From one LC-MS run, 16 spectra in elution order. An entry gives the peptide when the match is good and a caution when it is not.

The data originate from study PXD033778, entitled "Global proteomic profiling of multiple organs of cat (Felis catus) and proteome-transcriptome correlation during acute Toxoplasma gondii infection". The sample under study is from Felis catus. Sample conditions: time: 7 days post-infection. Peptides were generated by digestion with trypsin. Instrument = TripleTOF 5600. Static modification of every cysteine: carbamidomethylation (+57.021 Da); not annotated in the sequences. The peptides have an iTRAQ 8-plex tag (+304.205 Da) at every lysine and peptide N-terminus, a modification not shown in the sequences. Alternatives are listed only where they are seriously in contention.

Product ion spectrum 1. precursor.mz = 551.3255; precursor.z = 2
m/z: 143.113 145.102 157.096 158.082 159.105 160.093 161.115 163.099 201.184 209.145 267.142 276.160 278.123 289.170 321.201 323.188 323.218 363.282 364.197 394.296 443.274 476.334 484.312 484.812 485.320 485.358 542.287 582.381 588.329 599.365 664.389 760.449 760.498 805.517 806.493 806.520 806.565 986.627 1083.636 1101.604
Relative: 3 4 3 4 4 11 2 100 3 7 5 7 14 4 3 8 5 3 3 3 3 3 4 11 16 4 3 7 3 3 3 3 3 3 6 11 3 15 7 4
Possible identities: unassigned

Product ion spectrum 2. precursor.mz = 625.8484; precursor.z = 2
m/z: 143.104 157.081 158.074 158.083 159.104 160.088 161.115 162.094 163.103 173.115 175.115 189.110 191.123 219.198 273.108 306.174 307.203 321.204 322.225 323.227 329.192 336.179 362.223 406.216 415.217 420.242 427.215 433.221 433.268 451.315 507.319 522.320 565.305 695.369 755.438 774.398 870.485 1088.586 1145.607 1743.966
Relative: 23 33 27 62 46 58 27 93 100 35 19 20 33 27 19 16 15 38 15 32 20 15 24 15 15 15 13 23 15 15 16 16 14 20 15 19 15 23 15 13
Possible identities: no confident match

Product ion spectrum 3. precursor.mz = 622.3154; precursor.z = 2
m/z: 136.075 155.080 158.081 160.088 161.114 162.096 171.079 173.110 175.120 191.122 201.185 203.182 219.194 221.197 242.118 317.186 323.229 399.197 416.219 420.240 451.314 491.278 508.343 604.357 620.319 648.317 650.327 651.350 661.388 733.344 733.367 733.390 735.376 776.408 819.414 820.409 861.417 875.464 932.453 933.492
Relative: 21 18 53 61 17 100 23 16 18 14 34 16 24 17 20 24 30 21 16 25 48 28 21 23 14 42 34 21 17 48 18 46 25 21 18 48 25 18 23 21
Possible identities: none found

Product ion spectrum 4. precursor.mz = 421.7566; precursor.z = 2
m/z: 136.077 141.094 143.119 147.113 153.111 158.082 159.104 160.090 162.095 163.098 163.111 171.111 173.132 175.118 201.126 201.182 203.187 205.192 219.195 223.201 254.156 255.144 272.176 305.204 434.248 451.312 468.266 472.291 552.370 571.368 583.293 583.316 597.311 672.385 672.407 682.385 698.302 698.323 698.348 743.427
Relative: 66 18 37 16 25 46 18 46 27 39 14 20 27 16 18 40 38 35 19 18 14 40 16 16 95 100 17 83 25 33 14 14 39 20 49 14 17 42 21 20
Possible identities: no confident match

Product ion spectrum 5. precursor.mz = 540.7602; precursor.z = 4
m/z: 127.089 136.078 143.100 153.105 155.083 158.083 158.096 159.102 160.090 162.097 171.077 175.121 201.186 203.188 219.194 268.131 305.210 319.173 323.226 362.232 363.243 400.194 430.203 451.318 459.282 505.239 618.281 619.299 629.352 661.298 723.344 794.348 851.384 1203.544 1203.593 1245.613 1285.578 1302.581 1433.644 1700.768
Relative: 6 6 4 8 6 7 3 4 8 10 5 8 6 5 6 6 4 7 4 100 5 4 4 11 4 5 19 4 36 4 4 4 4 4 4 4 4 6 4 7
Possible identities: no reliable match

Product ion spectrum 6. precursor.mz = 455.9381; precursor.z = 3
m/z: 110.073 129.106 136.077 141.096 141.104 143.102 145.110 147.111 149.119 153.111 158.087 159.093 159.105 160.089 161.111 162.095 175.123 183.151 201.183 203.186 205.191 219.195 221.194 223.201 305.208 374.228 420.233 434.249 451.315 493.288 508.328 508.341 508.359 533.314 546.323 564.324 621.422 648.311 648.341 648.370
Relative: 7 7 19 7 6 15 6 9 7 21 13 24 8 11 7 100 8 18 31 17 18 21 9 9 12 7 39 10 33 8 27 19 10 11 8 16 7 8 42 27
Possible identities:
#1 DLDPIGK 85%
Mass error: -14.6 ppm
Share of listed intensity explained: 24%
Protein match: BRO1 domain-containing protein (PDCD6IP, A0ABI7WEA7)
Interpreted peaks: 648.341: b_3, 420.233: b_1, 451.315: y_1, 508.341: y_2, 305.208: whole tag, 533.314: b_2, 621.422: y_3

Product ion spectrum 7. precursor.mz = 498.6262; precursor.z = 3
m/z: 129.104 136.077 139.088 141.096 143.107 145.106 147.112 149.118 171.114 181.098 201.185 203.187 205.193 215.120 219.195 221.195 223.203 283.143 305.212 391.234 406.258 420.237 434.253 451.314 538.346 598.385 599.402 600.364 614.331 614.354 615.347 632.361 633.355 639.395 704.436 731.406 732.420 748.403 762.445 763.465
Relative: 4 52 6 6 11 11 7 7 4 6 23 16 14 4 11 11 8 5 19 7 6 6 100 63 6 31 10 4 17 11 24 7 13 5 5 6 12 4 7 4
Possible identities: unidentified

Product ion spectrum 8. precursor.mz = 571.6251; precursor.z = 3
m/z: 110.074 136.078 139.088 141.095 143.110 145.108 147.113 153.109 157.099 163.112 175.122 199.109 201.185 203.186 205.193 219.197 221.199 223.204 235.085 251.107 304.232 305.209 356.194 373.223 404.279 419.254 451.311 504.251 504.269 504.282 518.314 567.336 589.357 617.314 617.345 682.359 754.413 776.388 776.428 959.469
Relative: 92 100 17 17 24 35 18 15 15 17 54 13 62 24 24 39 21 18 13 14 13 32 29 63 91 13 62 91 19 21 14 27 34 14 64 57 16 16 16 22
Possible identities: unassigned

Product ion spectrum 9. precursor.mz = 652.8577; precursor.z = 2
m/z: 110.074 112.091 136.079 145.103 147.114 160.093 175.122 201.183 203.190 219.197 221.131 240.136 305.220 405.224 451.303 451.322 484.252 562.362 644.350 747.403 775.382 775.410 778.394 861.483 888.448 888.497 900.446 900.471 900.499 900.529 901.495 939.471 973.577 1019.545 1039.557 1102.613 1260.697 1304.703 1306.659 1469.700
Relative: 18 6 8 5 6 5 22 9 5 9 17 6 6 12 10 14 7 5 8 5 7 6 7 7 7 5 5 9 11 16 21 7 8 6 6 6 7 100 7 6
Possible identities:
#1 ESNPRLER 40%
#2 VTGYYIER 5%
The fragments do not clearly separate these candidates.
Interpreted peaks, assuming the first: 175.122: y_1, 644.350: precursor-NH3++, 888.497: b_5

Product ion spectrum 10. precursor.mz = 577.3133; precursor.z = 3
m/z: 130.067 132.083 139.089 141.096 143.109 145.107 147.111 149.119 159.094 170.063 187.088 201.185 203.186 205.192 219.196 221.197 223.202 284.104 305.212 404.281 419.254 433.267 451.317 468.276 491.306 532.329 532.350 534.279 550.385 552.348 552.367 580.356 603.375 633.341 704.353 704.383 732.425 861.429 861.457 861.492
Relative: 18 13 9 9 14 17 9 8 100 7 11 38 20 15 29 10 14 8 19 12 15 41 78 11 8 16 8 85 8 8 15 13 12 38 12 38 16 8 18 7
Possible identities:
#1 QVAEEWMTK 90%
Mass error: -8.6 ppm
Share of listed intensity explained: 36%
Protein match: N-acetylneuraminate lyase (NPL, A0ABI7WEC0)
Interpreted peaks: 159.094: Imm-W, 451.317: y_1, 433.267: b_1, 305.212: whole tag, 861.457: b_5, 732.425: b_4, 552.367: y_2, 603.375: b_3

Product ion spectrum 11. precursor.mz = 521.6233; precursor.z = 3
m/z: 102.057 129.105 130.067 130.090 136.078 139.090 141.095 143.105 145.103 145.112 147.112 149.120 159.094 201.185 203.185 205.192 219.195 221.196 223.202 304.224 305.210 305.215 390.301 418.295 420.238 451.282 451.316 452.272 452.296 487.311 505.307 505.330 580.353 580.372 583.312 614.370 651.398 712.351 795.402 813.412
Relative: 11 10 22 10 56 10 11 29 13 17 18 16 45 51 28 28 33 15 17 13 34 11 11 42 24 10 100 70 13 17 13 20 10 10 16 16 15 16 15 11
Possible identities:
#1 FMETVAEK 95%
Mass error: -9.9 ppm
Share of listed intensity explained: 31%
Protein match: Clusterin (CLU, A0ABI7ZKA1)
Interpreted peaks: 451.316: y_1, 452.272: b_1, 305.210: whole tag, 712.351: b_3, 583.312: b_2, 651.398: y_3, 795.402: b_4-H2O, 813.412: b_4, 580.353: y_2

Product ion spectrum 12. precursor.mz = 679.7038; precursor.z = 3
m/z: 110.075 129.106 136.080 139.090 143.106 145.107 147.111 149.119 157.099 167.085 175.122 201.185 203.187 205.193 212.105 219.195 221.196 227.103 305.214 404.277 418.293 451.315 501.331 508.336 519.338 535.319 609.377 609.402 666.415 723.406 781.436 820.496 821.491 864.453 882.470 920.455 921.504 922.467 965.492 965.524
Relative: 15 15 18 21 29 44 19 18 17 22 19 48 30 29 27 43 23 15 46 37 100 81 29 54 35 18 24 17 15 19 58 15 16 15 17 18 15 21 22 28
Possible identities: no peptide assigned

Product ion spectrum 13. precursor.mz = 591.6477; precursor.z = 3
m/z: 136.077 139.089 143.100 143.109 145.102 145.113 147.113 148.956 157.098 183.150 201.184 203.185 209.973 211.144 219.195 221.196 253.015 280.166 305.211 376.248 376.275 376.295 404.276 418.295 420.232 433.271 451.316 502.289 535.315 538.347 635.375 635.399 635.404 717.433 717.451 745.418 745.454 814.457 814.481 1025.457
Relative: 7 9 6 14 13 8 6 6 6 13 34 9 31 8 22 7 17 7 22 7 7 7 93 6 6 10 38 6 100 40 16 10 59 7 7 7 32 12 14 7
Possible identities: not identified

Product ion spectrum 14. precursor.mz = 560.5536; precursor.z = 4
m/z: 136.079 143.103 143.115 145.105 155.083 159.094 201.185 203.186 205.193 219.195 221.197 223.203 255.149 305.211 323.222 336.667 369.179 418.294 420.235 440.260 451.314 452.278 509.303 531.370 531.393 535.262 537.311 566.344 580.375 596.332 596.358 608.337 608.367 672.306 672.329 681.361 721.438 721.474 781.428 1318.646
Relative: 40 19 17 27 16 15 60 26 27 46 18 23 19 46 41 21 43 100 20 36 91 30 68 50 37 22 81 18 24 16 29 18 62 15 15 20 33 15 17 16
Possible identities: unassigned

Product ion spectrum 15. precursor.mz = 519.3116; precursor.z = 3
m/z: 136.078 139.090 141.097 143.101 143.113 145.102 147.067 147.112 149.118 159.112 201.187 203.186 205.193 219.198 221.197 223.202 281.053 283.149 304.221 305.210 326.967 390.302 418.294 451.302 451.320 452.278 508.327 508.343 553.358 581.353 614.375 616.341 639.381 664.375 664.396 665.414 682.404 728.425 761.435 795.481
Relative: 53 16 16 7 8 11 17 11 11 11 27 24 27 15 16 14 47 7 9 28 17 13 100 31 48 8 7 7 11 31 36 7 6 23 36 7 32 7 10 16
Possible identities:
#1 LTYLFYK 80%
Interpreted peaks: 418.294: b_1, 136.078: Imm-Y, 451.320: y_1, 664.396: b_3-H2O, 614.375: y_2, 682.404: b_3, 305.210: whole tag, 795.481: b_4, 390.302: a_1, 761.435: y_3

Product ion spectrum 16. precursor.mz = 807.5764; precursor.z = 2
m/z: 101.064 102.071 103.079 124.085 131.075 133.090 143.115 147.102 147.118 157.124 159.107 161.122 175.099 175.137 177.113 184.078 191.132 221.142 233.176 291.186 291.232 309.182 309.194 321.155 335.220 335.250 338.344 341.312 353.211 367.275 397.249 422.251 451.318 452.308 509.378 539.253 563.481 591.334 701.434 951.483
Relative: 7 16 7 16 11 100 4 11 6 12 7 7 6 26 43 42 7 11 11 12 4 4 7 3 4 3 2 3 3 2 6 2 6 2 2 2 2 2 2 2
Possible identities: unknown